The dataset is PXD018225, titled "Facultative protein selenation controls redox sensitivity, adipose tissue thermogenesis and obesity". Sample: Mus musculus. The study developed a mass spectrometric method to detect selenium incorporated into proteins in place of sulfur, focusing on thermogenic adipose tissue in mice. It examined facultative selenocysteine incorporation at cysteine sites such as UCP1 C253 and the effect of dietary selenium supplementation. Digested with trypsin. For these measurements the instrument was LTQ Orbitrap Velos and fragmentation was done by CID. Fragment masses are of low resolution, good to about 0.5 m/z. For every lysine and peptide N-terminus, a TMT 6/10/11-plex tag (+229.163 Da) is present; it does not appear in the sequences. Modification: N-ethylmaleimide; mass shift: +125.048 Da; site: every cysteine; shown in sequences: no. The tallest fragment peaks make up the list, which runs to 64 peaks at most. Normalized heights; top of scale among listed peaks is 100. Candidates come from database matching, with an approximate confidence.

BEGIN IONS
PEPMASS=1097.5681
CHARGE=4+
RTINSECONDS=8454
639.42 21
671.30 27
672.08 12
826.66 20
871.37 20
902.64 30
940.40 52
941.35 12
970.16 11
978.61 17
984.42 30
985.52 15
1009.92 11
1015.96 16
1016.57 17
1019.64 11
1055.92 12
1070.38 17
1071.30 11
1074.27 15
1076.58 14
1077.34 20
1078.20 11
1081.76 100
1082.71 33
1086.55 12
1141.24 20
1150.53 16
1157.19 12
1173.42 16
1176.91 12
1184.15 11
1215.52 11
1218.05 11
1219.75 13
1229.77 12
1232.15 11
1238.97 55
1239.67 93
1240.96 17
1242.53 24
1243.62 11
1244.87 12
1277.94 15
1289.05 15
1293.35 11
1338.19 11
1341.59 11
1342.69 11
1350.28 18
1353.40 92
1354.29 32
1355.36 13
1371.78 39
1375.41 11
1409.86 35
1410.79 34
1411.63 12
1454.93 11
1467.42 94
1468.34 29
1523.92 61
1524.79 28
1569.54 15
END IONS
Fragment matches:
| m/z | ion |
|---|---|
| 671.30 | y5-NH3 or b10 2+ |
| 871.37 | b5 |
| 902.64 | y21 3+ |
| 940.40 | y22 3+ |
| 970.16 | y14 2+ |
| 984.42 | b6 |
| 985.52 | b6 isotope |
| 1016.57 | y8 |
| 1077.34 | y16 2+ |
| 1141.24 | y18 2+ |
| 1239.67 | y20 2+ |
| 1242.53 | b9 |
| 1243.62 | b9 isotope |
| 1341.59 | b10 |
| 1342.69 | b10 isotope |
| 1353.40 | y21 2+ |
| 1371.78 | b32 3+ |
| 1409.86 | y22 2+ |
| 1467.42 | y23 2+ |
| 1523.92 | y24 2+ |
| 1569.54 | b12 |
First choice: M(+15.99)FMSELSGNVIDICPVGALTSKPYAFTARPWETR
Confidence: 50%
Other possibilities: MFM(+15.99)SELSGNVIDICPVGALTSKPYAFTARPWETR - 50%
The peaks do not settle the modification site.
Source protein: NADH-ubiquinone oxidoreductase 75 kDa subunit, mitochondrial (Ndufs1, Q91VD9)
Protein positions: 213-246
Neutral mass: 4386.243 Da